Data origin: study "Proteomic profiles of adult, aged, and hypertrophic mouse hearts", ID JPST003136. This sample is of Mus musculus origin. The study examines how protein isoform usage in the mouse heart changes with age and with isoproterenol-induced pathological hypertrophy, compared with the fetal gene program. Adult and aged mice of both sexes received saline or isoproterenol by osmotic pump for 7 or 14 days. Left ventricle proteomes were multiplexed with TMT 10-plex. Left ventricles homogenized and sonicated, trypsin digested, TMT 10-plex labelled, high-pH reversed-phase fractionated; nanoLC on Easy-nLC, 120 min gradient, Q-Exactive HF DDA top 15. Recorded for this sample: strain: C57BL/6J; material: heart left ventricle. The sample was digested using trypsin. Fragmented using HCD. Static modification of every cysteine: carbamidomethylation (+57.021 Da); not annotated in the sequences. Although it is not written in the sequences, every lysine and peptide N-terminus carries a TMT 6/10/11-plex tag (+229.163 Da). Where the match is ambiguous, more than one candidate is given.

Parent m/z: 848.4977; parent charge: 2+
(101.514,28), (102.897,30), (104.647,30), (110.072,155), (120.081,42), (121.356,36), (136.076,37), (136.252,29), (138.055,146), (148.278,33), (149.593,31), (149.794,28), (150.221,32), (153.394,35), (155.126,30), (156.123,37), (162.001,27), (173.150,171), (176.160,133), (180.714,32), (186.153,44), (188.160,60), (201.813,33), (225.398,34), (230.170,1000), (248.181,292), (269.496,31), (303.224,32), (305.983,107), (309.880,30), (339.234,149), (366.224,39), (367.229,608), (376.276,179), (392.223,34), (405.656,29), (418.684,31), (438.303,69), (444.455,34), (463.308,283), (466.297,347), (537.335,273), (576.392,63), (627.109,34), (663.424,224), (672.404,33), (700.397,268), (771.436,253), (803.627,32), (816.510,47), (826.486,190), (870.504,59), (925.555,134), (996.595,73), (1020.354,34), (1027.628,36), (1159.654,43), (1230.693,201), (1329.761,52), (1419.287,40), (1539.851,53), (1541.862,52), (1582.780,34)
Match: HVAYAVYSLSK
Probability correct: 0.99
Formula: C74[13C]8H128N16[15N]2O20 | Calculated mass: 1694.9761 Da | Precursor error: +2.8 ppm | Share of listed intensity explained: 69% | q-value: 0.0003 | Order not shown by the fragments: none
Explained peaks:
376.28: y1+
463.31: y2+
576.39: y3+
663.42: y4+
826.49: y5+
925.56: y6+
996.60: y7+
1159.65: y8+
1230.69: y9+
1329.76: y10+
367.23: b1+
466.30: b2+
537.34: b3+
700.40: b4+
771.44: b5+
870.50: b6+
339.23: a1+
438.30: a2+
672.40: a4+
110.07: imm(H)
136.08: imm(Y)
230.17: cleaved tag